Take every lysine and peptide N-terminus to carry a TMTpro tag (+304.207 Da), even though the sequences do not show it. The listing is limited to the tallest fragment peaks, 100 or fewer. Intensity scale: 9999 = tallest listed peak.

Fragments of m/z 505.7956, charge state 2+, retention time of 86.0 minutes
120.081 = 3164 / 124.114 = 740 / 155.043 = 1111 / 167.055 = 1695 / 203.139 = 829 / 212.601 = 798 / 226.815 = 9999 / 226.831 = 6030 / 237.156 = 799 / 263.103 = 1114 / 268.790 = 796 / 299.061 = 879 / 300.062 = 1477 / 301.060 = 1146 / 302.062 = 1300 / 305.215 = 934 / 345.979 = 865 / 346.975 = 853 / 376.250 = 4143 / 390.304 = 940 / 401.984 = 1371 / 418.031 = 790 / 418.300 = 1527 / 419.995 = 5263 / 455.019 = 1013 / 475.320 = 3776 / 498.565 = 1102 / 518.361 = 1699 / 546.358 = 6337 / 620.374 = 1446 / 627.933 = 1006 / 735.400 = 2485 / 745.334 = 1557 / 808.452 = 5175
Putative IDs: {"LGAFDAL": "75%"}
Measured neutral mass: 1009.577 Da
Interpreted peaks: 546.358: b3, 808.452: b5, 475.320: b2, 120.081: imm(F), 518.361: a3, 418.300: b1, 390.304: a1, 305.215: intact tag, 203.139: y2

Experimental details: Digestion of the proteins employed trypsin. Instrument | Orbitrap Fusion Lumos.